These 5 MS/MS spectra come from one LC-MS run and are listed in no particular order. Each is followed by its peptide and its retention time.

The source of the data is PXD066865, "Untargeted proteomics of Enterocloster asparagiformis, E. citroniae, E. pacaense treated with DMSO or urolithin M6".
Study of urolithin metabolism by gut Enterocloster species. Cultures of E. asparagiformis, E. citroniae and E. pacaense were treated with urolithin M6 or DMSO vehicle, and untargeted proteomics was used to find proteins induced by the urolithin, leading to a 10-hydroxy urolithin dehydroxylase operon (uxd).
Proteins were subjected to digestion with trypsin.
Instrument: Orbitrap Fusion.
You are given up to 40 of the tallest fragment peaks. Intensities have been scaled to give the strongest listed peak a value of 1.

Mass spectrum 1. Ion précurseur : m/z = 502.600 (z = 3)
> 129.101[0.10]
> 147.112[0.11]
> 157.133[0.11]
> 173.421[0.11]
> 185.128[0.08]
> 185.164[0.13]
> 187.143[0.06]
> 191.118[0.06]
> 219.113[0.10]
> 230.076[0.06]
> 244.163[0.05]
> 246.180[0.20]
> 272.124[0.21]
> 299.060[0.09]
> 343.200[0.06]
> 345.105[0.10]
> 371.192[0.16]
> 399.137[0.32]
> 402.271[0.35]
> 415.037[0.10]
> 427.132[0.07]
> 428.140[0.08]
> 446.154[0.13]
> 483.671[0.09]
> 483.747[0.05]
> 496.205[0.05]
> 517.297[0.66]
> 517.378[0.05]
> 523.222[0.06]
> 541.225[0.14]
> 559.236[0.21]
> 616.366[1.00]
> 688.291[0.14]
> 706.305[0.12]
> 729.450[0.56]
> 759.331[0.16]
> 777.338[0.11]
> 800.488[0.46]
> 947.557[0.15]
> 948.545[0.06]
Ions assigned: y1 = 147.112 | y2 = 246.180 | y4 = 402.271 | y5 = 517.297 | y6 = 616.366 | y7 = 729.450 | y8 = 800.488 | y9 = 947.557 | b3 = 230.076 | b4 = 345.105 | b5 = 446.154 | b6 = 559.236 | b7 = 706.305 | b8 = 777.338 | y1-H2O = 129.101 | b5-H2O = 428.140 | b6-H2O = 541.225 | b7-H2O = 688.291 | b8-H2O = 759.331 | int(AL-CO) = 157.133 | int(AL) = 185.128 | int(FA-CO) = 191.118 | int(FA) = 219.113 | int(VDG) = 272.124 | int(VDGV) = 371.192
Assignment: GGDDTLFALVDGVVK (confidence 0.99)
Elution time: 143.7 minutes

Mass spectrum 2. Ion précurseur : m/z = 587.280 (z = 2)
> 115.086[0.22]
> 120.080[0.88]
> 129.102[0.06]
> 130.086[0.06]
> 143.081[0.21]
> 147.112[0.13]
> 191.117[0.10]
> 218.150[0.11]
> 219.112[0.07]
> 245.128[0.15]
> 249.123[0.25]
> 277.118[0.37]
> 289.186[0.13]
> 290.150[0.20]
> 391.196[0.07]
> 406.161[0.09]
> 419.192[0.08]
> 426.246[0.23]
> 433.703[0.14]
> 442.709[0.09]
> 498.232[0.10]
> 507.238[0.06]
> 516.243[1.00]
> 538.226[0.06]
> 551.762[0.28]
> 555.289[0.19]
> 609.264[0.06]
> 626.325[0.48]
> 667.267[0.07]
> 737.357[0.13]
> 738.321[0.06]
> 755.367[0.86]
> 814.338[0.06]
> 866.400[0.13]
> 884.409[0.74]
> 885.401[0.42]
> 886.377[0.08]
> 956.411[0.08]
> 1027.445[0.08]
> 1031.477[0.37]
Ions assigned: y1 = 147.112 | y2 = 218.150 | y3 = 289.186 | y4 = 426.246 | y5 = 555.289 | y6 = 626.325 | y7 = 755.367 | y8 = 884.409 | y8++ = 442.709 | y9 = 1031.477 | y9++ = 516.243 | y10++ = 551.762 | b2 = 143.081 | b3 = 290.150 | b4 = 419.192 | b9 = 956.411 | b10 = 1027.445 | y1-H2O = 129.102 | y1-NH3 = 130.086 | y7-H2O = 737.357 | y8-H2O = 866.400 | y8-H2O++ = 433.703 | y9-H2O++ = 507.238 | a2 = 115.086 | a4 = 391.196 | int(AF-CO) = 191.117 | int(AF) = 219.112 | int(FE-CO) = 249.123 | int(FE) = 277.118 | int(FEE) = 406.161 | imm. F = 120.080
Assignment: AAFEEAEHAAK (confidence 0.99)
Elution time: 42.4 minutes

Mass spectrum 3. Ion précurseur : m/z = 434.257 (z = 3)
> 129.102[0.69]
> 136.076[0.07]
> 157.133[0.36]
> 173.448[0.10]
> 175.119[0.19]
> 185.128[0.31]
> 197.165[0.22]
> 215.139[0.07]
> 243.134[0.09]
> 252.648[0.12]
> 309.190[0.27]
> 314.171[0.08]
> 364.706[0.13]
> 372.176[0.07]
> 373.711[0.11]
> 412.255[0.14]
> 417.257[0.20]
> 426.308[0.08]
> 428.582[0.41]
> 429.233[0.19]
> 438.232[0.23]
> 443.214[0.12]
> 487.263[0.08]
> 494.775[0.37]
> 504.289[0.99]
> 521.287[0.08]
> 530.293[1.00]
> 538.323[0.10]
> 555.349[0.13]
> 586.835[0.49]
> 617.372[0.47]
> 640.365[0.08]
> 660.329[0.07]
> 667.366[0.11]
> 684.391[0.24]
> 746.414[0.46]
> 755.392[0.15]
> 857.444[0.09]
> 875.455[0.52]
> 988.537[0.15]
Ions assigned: y1 = 175.119 | y3 = 417.257 | y4 = 504.289 | y4++ = 252.648 | y5 = 617.372 | y5++ = 309.190 | y6 = 746.414 | y6++ = 373.711 | y7 = 875.455 | y7++ = 438.232 | y8 = 988.537 | y8++ = 494.775 | y9++ = 530.293 | y10++ = 586.835 | b4 = 426.308 | b5 = 555.349 | b6 = 684.391 | y4-NH3 = 487.263 | y6-H2O++ = 364.706 | y7-H2O = 857.444 | y9-H2O++ = 521.287 | b5-NH3 = 538.323 | b6-NH3 = 667.366 | precursor-NH3+++ = 428.582 | int(IA-CO) = 157.133 | int(IA) = 185.128 | int(LE-CO) = 215.139 | int(LE) = 243.134 | int(ALE) = 314.171 | int(LEE) = 372.176 | int(ALEE) = 443.214
Assignment: KIALEELSNKR (confidence 0.99)
Elution time: 53.7 minutes

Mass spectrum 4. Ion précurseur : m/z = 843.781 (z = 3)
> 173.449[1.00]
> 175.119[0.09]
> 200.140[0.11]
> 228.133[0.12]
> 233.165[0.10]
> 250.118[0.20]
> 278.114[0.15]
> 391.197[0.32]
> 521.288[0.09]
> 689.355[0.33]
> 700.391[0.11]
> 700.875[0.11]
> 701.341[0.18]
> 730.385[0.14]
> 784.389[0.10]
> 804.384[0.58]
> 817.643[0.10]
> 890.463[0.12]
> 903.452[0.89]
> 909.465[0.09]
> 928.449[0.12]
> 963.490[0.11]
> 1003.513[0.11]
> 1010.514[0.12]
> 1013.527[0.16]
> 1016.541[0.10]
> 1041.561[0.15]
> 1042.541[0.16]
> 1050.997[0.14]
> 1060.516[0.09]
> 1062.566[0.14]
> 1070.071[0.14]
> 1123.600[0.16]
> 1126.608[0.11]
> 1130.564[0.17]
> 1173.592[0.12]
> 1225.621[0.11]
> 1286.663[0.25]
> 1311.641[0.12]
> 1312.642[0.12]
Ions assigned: y1 = 175.119 | y6 = 689.355 | y7 = 804.384 | y8 = 903.452 | y9 = 1016.541 | y10 = 1130.564 | y18++ = 1013.527 | y19++ = 1070.071 | y20++ = 1126.608 | b2 = 278.114 | b3 = 391.197 | b7 = 890.463 | b10 = 1173.592 | b11 = 1286.663 | b12++ = 700.391 | a2 = 250.118 | int(LN-CO) = 200.140 | int(LN) = 228.133
Assignment: NYLITERPDAILNIVDGTNLER (confidence 0.99)
Elution time: 125.4 minutes

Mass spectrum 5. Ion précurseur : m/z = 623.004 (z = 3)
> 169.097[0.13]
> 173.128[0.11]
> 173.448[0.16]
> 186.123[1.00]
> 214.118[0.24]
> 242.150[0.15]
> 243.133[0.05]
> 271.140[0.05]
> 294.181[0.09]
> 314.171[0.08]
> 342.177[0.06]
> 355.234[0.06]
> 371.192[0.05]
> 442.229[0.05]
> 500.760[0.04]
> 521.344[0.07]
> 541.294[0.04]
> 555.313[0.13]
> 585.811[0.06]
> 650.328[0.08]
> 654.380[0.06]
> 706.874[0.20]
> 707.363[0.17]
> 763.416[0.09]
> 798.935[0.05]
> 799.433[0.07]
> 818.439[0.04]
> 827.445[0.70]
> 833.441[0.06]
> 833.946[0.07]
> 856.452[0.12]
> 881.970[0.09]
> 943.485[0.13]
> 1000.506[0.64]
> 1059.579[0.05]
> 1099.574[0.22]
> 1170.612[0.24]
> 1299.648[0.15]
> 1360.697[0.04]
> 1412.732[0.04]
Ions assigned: y2 = 294.181 | y4 = 521.344 | y6 = 799.433 | y7 = 856.452 | y8 = 943.485 | y9 = 1000.506 | y9++ = 500.760 | y10 = 1099.574 | y11 = 1170.612 | y11++ = 585.811 | y12 = 1299.648 | y12++ = 650.328 | y13 = 1412.732 | y13++ = 706.874 | y14++ = 763.416 | y15++ = 798.935 | y16++ = 827.445 | b2 = 214.118 | b3 = 271.140 | b4 = 342.177 | y16-H2O++ = 818.439 | a2 = 186.123 | int(GAI) = 242.150 | int(LE) = 243.133 | int(LEA) = 314.171 | int(GAIL) = 355.234
Assignment: NVGAILEAVGSGYDKVFK (confidence 0.99)
Elution time: 128.3 minutes